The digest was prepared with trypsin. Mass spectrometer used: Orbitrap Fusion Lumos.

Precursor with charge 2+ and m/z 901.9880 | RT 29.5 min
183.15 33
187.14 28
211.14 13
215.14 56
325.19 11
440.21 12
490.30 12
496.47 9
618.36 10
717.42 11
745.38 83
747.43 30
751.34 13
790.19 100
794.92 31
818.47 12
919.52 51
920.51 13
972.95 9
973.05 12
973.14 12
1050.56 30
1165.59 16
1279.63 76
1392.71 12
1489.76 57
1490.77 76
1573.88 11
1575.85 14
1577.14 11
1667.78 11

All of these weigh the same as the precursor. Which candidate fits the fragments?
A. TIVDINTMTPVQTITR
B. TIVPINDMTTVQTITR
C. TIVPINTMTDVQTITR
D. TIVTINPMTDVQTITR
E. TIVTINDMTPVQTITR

Answer: B

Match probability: 0.99
Assigned peaks:
ion	m/z
y(13)^2	745.38
y(11)	1279.63
y(13) M+1	1490.77
y(13)	1489.76
b(2)	215.14
y(8)	919.52
PI-CO internal	183.15
y(14)^2	794.92
y(9)	1050.56
a(2)	187.14
y(10)	1165.59
PI internal	211.14
y(7)	818.47
PIND internal	440.21
y(4)	490.30
y(12)	1392.71
y(6)	717.42
PIN internal	325.19
y(5)	618.36